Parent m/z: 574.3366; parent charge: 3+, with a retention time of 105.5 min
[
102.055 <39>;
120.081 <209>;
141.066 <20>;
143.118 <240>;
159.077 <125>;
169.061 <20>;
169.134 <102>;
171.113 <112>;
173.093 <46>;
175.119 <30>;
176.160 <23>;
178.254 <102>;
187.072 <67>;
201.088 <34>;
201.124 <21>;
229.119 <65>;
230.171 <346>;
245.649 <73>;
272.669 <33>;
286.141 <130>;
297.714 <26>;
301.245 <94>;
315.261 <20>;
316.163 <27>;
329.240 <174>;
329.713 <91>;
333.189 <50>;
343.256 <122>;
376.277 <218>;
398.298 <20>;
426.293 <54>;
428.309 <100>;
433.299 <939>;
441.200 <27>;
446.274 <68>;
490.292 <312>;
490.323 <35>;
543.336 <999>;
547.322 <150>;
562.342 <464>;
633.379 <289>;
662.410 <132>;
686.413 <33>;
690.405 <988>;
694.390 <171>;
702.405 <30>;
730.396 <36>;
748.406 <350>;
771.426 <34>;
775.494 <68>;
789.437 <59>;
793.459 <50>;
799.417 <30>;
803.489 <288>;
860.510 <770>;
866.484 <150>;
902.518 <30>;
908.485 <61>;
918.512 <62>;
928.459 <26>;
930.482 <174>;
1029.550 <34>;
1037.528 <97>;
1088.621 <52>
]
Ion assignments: 376.277 is y1 | 433.299 is y2 | 562.342 is y3 | 633.379 is y4 | 748.406 is y5 | 918.512 is y7 | 329.240 is b1 | 428.309 is b2 | 543.336 is b3 | 690.405 is b4 | 803.489 is b5 | 860.510 is b6 | 1088.621 is b8 | 272.669 is y3-H2O 2+ | 730.396 is y5-H2O | 301.245 is a1 | 662.410 is a4 | 775.494 is a5 | 143.118 is int IG-CO | 159.077 is int DA-CO | 171.113 is int IG | 173.093 is int AE-CO | 187.072 is int DA | 201.088 is int AE | 201.124 is int ID-CO | 229.119 is int ID | 286.141 is int GID | 102.055 is imm. E | 120.081 is imm. F | 230.171 is whole tag
Match: [TMT6plex]-VVDFIGIDAEGK[TMT6plex], high, 99%
Modified residues: a TMT 6/10/11-plex tag on the N-terminus and a TMT 6/10/11-plex tag on K12; Monoisotopic mass: 1719.9813 Da; Precursor mass error: +3.9 ppm; Matched intensity: 76%; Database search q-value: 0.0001; Protein: Phosphodiester glycosidase domain-containing protein (Dhaf_2779, B8FX84); Species: Desulfitobacterium hafniense; Measured neutral mass: 1719.988 Da

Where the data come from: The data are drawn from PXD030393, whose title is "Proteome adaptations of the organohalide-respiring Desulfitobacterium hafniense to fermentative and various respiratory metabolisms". Derived from Desulfitobacterium hafniense DCB-2. Digest: trypsin. The fragmentation method was HCD, and the measurements were made on Orbitrap Fusion Lumos.